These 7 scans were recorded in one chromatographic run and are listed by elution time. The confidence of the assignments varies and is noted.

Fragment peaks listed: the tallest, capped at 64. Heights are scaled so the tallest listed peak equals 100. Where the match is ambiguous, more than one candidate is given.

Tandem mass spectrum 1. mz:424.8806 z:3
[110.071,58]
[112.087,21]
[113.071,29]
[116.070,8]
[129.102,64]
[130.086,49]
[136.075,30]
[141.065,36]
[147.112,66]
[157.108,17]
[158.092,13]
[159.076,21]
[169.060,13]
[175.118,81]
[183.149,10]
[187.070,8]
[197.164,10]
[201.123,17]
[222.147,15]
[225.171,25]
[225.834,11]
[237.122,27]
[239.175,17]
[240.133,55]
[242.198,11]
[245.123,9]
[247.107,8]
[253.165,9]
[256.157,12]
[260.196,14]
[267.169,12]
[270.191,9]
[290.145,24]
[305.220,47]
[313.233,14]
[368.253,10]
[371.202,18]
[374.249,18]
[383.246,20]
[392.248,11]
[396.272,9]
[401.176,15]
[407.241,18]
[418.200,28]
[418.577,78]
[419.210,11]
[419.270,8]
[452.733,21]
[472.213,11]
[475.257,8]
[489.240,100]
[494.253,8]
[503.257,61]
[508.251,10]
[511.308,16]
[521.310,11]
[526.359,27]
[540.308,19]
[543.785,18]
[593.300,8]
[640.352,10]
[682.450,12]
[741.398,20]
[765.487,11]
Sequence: DAVT[Dehydrated]YTEHAKR
Assignment confidence: favoured
Other contenders: D[Dehydrated]AVTYTEHAKR (outside chance)
Precursor neutral mass: 1271.620 Da
Fragment ions for the leading candidate:
[110.071,58] "imm(H)"
[112.087,21] "imm(R-NH3)"
[113.071,29] "?"
[116.070,8] "?"
[129.102,64] "?"
[130.086,49] "?"
[136.075,30] "imm(Y)"
[141.065,36] "?"
[147.112,66] "?"
[157.108,17] "y1-H2O"
[158.092,13] "y1-NH3"
[159.076,21] "a2"
[169.060,13] "b2-H2O"
[175.118,81] "y1"
[183.149,10] "?"
[187.070,8] "b2"
[197.164,10] "?"
[201.123,17] "?"
[222.147,15] "?"
[225.171,25] "?"
[225.834,11] "?"
[237.122,27] "?"
[239.175,17] "?"
[240.133,55] "?"
[242.198,11] "?"
[245.123,9] "?"
[247.107,8] "?"
[253.165,9] "?"
[256.157,12] "y4^2"
[260.196,14] "?"
[267.169,12] "?"
[270.191,9] "?"
[290.145,24] "?"
[305.220,47] "?"
[313.233,14] "?"
[368.253,10] "?"
[371.202,18] "y6^2"
[374.249,18] "y3"
[383.246,20] "?"
[392.248,11] "?"
[396.272,9] "?"
[401.176,15] "?"
[407.241,18] "?"
[418.200,28] "?"
[418.577,78] "?"
[419.210,11] "parent-NH3^3"
[419.270,8] "?"
[452.733,21] "y7^2"
[472.213,11] "?"
[475.257,8] "?"
[489.240,100] "?"
[494.253,8] "y8^2"
[503.257,61] "?"
[508.251,10] "?"
[511.308,16] "y4"
[521.310,11] "?"
[526.359,27] "?"
[540.308,19] "?"
[543.785,18] "y9^2"
[593.300,8] "?"
[640.352,10] "y5"
[682.450,12] "?"
[741.398,20] "y6"
[765.487,11] "?"

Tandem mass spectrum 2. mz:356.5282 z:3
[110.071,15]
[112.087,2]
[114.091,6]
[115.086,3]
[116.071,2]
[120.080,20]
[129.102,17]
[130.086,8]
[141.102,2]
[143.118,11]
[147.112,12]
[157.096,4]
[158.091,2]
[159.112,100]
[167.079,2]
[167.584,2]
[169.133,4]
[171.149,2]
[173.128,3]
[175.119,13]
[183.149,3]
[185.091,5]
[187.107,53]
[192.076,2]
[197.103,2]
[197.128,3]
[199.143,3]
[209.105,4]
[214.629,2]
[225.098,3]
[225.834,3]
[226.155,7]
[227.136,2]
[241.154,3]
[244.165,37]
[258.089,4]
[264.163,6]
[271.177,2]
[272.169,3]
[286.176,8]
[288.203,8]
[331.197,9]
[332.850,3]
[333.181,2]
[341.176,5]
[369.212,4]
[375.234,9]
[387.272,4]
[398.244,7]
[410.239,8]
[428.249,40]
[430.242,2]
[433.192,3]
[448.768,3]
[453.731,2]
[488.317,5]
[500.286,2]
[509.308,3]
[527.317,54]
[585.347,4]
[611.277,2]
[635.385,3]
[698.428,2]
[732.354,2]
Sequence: AHSHFISLR
Assignment confidence: probable
Other contenders: nothing close
Molecular formula: C48H74N16O12
Precursor error: -4.2 ppm
Precursor neutral mass: 1066.563 Da
Fragment ions:
[110.071,15] "imm(H)"
[112.087,2] "imm(R-NH3)"
[114.091,6] "?"
[115.086,3] "?"
[116.071,2] "?"
[120.080,20] "imm(F)"
[129.102,17] "?"
[130.086,8] "?"
[141.102,2] "?"
[143.118,11] "?"
[147.112,12] "?"
[157.096,4] "?"
[158.091,2] "y1-NH3"
[159.112,100] "?"
[167.079,2] "?"
[167.584,2] "?"
[169.133,4] "?"
[171.149,2] "?"
[173.128,3] "?"
[175.119,13] "y1"
[183.149,3] "?"
[185.091,5] "?"
[187.107,53] "?"
[192.076,2] "?"
[197.103,2] "?"
[197.128,3] "?"
[199.143,3] "?"
[209.105,4] "b2"
[214.629,2] "?"
[225.098,3] "?"
[225.834,3] "?"
[226.155,7] "?"
[227.136,2] "?"
[241.154,3] "?"
[244.165,37] "?"
[258.089,4] "?"
[264.163,6] "?"
[271.177,2] "y2-NH3"
[272.169,3] "?"
[286.176,8] "?"
[288.203,8] "y2"
[331.197,9] "?"
[332.850,3] "y8^3"
[333.181,2] "?"
[341.176,5] "?"
[369.212,4] "?"
[375.234,9] "y3"
[387.272,4] "?"
[398.244,7] "?"
[410.239,8] "?"
[428.249,40] "?"
[430.242,2] "y7^2"
[433.192,3] "b4"
[448.768,3] "?"
[453.731,2] "?"
[488.317,5] "y4"
[500.286,2] "?"
[509.308,3] "?"
[527.317,54] "?"
[585.347,4] "?"
[611.277,2] "?"
[635.385,3] "y5"
[698.428,2] "?"
[732.354,2] "?"

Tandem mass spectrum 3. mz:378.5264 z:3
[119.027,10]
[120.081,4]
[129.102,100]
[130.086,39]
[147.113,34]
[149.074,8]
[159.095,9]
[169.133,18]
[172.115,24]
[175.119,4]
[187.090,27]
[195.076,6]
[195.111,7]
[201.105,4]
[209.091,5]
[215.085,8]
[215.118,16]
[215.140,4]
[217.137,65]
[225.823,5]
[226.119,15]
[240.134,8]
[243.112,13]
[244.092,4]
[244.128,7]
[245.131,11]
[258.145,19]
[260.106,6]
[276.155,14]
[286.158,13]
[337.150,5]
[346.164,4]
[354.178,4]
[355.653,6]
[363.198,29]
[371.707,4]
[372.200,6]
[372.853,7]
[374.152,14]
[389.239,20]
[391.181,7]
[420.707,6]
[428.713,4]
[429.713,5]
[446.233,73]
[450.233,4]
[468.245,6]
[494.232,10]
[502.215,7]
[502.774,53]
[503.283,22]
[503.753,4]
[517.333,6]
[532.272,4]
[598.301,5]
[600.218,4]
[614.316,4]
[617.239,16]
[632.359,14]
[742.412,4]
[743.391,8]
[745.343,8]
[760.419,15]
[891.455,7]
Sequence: no peptide assigned
Precursor neutral mass: 1132.557 Da

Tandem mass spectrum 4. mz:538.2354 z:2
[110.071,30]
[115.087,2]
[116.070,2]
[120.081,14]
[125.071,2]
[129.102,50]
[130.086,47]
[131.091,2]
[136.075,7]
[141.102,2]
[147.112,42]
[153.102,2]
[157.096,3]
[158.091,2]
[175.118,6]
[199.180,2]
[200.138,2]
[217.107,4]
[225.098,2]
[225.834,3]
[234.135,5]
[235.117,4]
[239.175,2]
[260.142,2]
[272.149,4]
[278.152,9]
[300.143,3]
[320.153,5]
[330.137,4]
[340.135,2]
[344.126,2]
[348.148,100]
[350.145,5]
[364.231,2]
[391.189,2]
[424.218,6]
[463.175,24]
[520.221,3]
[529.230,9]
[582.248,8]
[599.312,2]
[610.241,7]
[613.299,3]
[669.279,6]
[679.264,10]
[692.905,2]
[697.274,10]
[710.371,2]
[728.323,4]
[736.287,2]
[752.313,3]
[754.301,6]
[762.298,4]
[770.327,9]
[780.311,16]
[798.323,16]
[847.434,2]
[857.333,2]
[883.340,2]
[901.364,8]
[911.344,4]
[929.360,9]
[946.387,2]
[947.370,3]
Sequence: unknown
Precursor neutral mass: 1074.456 Da

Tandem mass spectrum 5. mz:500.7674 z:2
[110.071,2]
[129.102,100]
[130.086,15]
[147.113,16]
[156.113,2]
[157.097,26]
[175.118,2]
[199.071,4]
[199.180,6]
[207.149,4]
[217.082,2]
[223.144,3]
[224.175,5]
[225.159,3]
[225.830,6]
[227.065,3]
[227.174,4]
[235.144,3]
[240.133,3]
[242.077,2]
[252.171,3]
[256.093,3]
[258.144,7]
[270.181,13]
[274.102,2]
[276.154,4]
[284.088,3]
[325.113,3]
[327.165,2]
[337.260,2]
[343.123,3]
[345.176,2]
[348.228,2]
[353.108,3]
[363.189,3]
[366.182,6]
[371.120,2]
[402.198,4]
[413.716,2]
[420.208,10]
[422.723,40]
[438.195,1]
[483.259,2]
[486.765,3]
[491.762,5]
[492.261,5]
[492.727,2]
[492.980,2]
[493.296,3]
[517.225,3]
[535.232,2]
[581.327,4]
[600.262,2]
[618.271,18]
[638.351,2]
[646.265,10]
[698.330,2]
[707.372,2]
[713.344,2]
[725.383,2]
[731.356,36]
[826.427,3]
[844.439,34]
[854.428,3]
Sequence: GVLLT[Dehydrated]DGSEK
Assignment confidence: uncertain
Other contenders: GVLLTD[Dehydrated]GSEK (outside chance)
Precursor neutral mass: 999.520 Da
Fragment ions for the leading candidate:
[110.071,2] "?"
[129.102,100] "a2"
[130.086,15] "y1-NH3"
[147.113,16] "y1"
[156.113,2] "?"
[157.097,26] "b2"
[175.118,2] "?"
[199.071,4] "int T[Dehydrated]D"
[199.180,6] "int LL-CO"
[207.149,4] "?"
[217.082,2] "int SE"
[223.144,3] "?"
[224.175,5] "?"
[225.159,3] "?"
[225.830,6] "?"
[227.065,3] "?"
[227.174,4] "int LL"
[235.144,3] "?"
[240.133,3] "?"
[242.077,2] "?"
[252.171,3] "b3-H2O"
[256.093,3] "int T[Dehydrated]DG"
[258.144,7] "y2-H2O"
[270.181,13] "b3"
[274.102,2] "int GSE"
[276.154,4] "y2"
[284.088,3] "?"
[325.113,3] "?"
[327.165,2] "?"
[337.260,2] "?"
[343.123,3] "int T[Dehydrated]DGS"
[345.176,2] "y3-H2O"
[348.228,2] "?"
[353.108,3] "?"
[363.189,3] "y3"
[366.182,6] "y7^2"
[371.120,2] "?"
[402.198,4] "y4-H2O"
[413.716,2] "y8-H2O^2"
[420.208,10] "y4"
[422.723,40] "y8^2"
[438.195,1] "?"
[483.259,2] "?"
[486.765,3] "?"
[491.762,5] "parent-H2O^2"
[492.261,5] "parent-H2O^2 13C"
[492.727,2] "?"
[492.980,2] "?"
[493.296,3] "?"
[517.225,3] "y5-H2O"
[535.232,2] "y5"
[581.327,4] "b6"
[600.262,2] "y6-H2O"
[618.271,18] "y6"
[638.351,2] "b7"
[646.265,10] "?"
[698.330,2] "?"
[707.372,2] "b8-H2O"
[713.344,2] "y7-H2O"
[725.383,2] "b8"
[731.356,36] "y7"
[826.427,3] "y8-H2O"
[844.439,34] "y8"
[854.428,3] "b9"

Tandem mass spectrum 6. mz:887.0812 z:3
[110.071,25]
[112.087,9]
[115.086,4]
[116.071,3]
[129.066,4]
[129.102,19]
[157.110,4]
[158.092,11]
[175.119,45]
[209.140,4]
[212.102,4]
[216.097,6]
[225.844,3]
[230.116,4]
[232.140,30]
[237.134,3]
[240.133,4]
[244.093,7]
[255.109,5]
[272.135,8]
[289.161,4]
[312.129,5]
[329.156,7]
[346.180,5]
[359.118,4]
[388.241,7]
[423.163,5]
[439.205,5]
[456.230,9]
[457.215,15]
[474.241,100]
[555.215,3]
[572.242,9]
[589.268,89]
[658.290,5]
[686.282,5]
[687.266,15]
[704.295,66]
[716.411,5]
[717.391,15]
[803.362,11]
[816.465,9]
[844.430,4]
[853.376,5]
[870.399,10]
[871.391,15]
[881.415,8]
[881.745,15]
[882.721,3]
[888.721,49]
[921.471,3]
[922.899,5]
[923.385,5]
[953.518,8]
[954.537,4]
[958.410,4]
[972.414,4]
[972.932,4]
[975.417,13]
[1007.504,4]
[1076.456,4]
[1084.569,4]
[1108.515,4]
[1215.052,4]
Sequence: RGATNTSN[Deamidated]GDTKENEMHVGSLLNGR
Assignment confidence: uncertain
Other contenders: RGATN[Deamidated]TSNGDTKENEMHVGSLLNGR (outside chance)
Precursor neutral mass: 2658.222 Da
Fragment ions for the leading candidate:
[110.071,25] "imm(H)"
[112.087,9] "imm(R-NH3)"
[115.086,4] "?"
[116.071,3] "?"
[129.066,4] "?"
[129.102,19] "?"
[157.110,4] "y1-H2O"
[158.092,11] "y1-NH3"
[175.119,45] "y1"
[209.140,4] "?"
[212.102,4] "?"
[216.097,6] "?"
[225.844,3] "?"
[230.116,4] "?"
[232.140,30] "y2"
[237.134,3] "?"
[240.133,4] "?"
[244.093,7] "?"
[255.109,5] "?"
[272.135,8] "?"
[289.161,4] "?"
[312.129,5] "?"
[329.156,7] "y3-NH3"
[346.180,5] "y3"
[359.118,4] "?"
[388.241,7] "?"
[423.163,5] "?"
[439.205,5] "?"
[456.230,9] "?"
[457.215,15] "?"
[474.241,100] "?"
[555.215,3] "?"
[572.242,9] "?"
[589.268,89] "?"
[658.290,5] "b13-H2O^2"
[686.282,5] "?"
[687.266,15] "?"
[704.295,66] "?"
[716.411,5] "y7"
[717.391,15] "?"
[803.362,11] "b8"
[816.465,9] "?"
[844.430,4] "?"
[853.376,5] "?"
[870.399,10] "?"
[871.391,15] "?"
[881.415,8] "parent-NH3^3"
[881.745,15] "parent-NH3^3 13C"
[882.721,3] "?"
[888.721,49] "?"
[921.471,3] "?"
[922.899,5] "b17^2"
[923.385,5] "?"
[953.518,8] "?"
[954.537,4] "?"
[958.410,4] "?"
[972.414,4] "b18^2"
[972.932,4] "?"
[975.417,13] "b10"
[1007.504,4] "?"
[1076.456,4] "b11"
[1084.569,4] "?"
[1108.515,4] "?"
[1215.052,4] "y23-NH3^2"

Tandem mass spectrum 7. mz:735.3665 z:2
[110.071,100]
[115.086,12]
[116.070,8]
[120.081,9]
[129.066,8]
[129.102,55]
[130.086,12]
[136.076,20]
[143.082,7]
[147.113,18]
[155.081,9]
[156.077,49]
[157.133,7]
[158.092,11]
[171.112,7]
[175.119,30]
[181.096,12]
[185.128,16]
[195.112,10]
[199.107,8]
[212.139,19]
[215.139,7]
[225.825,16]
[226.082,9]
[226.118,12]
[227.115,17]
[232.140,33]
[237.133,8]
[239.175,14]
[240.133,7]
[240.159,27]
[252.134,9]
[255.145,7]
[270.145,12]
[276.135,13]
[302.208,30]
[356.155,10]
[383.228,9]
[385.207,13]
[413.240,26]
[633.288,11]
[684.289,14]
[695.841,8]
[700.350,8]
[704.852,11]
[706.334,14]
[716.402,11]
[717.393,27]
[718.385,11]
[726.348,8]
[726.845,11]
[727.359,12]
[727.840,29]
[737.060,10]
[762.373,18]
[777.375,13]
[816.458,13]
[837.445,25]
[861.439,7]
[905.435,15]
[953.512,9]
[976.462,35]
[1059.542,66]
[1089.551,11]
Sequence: M[Oxidation]KEEVPTALVEAH
Assignment confidence: uncertain
Other contenders: nothing close
Precursor neutral mass: 1468.718 Da
Fragment ions:
[110.071,100] "imm(H)"
[115.086,12] "?"
[116.070,8] "?"
[120.081,9] "?"
[129.066,8] "?"
[129.102,55] "?"
[130.086,12] "?"
[136.076,20] "?"
[143.082,7] "?"
[147.113,18] "?"
[155.081,9] "?"
[156.077,49] "y1"
[157.133,7] "?"
[158.092,11] "?"
[171.112,7] "?"
[175.119,30] "?"
[181.096,12] "?"
[185.128,16] "?"
[195.112,10] "?"
[199.107,8] "?"
[212.139,19] "b2-CH4SO"
[215.139,7] "?"
[225.825,16] "?"
[226.082,9] "?"
[226.118,12] "?"
[227.115,17] "y2"
[232.140,33] "?"
[237.133,8] "?"
[239.175,14] "?"
[240.133,7] "?"
[240.159,27] "?"
[252.134,9] "int PTA-H2O"
[255.145,7] "?"
[270.145,12] "int PTA"
[276.135,13] "b2"
[302.208,30] "?"
[356.155,10] "y3"
[383.228,9] "int PTAL"
[385.207,13] "?"
[413.240,26] "int ALVE"
[633.288,11] "b5"
[684.289,14] "?"
[695.841,8] "?"
[700.350,8] "?"
[704.852,11] "?"
[706.334,14] "?"
[716.402,11] "?"
[717.393,27] "?"
[718.385,11] "?"
[726.348,8] "?"
[726.845,11] "parent-NH3^2"
[727.359,12] "?"
[727.840,29] "?"
[737.060,10] "?"
[762.373,18] "?"
[777.375,13] "?"
[816.458,13] "?"
[837.445,25] "y8"
[861.439,7] "?"
[905.435,15] "?"
[953.512,9] "?"
[976.462,35] "?"
[1059.542,66] "?"
[1089.551,11] "?"

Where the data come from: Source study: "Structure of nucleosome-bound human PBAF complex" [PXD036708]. The sample analysed here came from Homo sapiens. Structural study of the recombinant 13-subunit human PBAF chromatin remodeling complex bound to an in vitro acetylated nucleosome in the ADP-BeF3 state. Cross-linking mass spectrometry of the PBAF-nucleosome complex supported cryo-EM model building; the three runs are repeat injections of one cross-linked sample. Recorded for this sample: strain: Expi293F; material: purified recombinant PBAF complex bound to acetylated nucleosome; treatment: DSS cross-linking with ADP-BeF3. Protease used: trypsin. Instrument = Q Exactive; fragmentation = HCD.